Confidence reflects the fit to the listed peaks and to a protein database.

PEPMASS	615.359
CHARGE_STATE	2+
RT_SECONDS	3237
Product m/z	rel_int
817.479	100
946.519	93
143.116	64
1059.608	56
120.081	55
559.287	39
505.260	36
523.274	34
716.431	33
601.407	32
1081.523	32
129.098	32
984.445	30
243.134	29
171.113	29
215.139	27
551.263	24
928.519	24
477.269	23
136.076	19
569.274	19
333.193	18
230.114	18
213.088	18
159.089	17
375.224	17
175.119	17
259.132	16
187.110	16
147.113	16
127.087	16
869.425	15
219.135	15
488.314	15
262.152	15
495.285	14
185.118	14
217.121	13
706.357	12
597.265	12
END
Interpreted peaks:
175.12: y1 +R
262.15: y2 +S
488.31: y4 +LL
601.41: y5 +L
716.43: y6 +D
817.48: y7 +T
946.52: y8 +E
1059.61: y9 +L
171.11: b2 +GI
928.52: y8-H2O
143.12: a2
215.14: internal LE-CO
243.13: internal LE
Call: GILETDLLLSR (firm)
PTMs: none | Molecular formula: C54H96N14O18 | Intensity explained: 47% | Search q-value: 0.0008 | Neutral mass: 1228.703 Da | Residues whose order the peaks leave open: G1-I2

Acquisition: For digestion, trypsin was used.